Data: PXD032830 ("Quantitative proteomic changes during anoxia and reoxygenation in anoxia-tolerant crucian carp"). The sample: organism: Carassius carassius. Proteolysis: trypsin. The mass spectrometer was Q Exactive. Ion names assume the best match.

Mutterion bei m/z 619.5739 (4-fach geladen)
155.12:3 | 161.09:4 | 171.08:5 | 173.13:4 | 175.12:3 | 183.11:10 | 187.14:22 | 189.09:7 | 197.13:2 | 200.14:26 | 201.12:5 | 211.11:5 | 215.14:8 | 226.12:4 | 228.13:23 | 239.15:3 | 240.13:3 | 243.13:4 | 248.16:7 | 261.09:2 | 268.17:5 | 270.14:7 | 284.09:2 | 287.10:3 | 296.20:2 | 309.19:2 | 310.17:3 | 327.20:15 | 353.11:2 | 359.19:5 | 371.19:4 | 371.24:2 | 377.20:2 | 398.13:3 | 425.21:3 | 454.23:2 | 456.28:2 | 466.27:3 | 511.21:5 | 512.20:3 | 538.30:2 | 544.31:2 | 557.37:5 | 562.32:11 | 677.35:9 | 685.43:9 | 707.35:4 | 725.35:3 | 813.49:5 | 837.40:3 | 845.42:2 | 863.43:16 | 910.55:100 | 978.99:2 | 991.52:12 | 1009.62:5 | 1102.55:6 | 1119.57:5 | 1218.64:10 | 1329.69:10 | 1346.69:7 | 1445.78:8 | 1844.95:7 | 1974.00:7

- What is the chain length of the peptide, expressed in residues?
  The peptide has 22 residues.

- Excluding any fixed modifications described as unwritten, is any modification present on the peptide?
  None.

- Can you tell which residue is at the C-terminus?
  K, lysine.

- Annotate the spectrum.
  248.16  y2
377.20  y3
562.32  y5
677.35  y6
863.43  y7
991.52  y8
1119.57  y9
1218.64  y10
1346.69  y11
1445.78  y12
1844.95  y16
1974.00  y17
189.09  b2
359.19  y3-H2O
544.31  y5-H2O
845.42  y7-H2O
1102.55  y9-NH3
1329.69  y11-NH3
978.99  y17-NH3++
171.08  b2-H2O
270.14  b3-H2O
371.19  b4-H2O
161.09  a2
287.10  int. GDN

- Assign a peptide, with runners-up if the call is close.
  STVTLEGDNLVQVQKWDGKETK
Reliability: 99%
Probable co-eluting peptide: NLVPQQALVVR (2+), giving y1 175.12, b2 228.13, b3 327.20, y5 557.37, y6 685.43, y7 813.49, y8 910.55, y9 1009.62